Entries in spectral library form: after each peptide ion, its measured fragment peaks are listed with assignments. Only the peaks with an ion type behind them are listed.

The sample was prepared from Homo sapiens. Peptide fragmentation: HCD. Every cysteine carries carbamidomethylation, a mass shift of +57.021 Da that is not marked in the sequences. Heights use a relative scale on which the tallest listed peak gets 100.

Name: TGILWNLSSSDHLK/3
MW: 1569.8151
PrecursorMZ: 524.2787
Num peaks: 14
110.072 44 H immonium
129.103 37 y1-H2O
130.087 26 y1-NH3
131.082 20 a2
147.113 40 y1
159.077 35 b2
159.092 52 W immonium
272.160 40 b3
397.256 20 y3
414.215 23 internal LWN
686.347 50 y6
773.380 100 y7
886.464 34 y8
1000.508 38 y9
Chance of being right: 99%